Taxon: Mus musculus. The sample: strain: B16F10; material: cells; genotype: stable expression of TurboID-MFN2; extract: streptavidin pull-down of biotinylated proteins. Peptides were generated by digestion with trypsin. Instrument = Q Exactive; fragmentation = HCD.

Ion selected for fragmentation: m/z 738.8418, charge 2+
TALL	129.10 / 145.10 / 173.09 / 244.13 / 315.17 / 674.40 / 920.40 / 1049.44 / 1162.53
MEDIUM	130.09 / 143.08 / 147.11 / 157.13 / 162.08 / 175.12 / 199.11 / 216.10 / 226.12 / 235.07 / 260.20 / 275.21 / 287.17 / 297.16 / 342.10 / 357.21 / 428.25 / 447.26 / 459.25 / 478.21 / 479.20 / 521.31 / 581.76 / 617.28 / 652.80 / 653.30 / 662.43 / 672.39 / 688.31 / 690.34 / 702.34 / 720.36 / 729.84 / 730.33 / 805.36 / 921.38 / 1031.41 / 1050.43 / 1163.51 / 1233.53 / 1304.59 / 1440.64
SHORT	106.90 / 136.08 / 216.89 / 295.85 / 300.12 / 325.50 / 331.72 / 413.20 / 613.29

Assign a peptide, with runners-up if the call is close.
TAAALEDDNEGDKK (firm, 99%)

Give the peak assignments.
b2 173.09 | b3 244.13 | y9 1049.44 | a2 145.10 | y10 1162.53 | b4 315.17 | y8 920.40 | y1-H2O 129.10 | y1 147.11 | y2 275.21 | p-H2O++ 729.84 | b4-H2O 297.16 | y10++ 581.76 | y12 1304.59 | y4 447.26 | y6 690.34 | y12++ iso1 653.30 | y11++ 617.28 | p-NH3++ 730.33 | y9-H2O 1031.41 | y12++ 652.80 | y7 805.36 | a4 287.17 | b3-H2O 226.12 | b5 428.25 | y1-NH3 130.09 | y13++ 688.31 | int(AA) 143.08

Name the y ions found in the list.
y1, y2, y4, y6, y7, y8, y9, y10, y11, y12 and y13.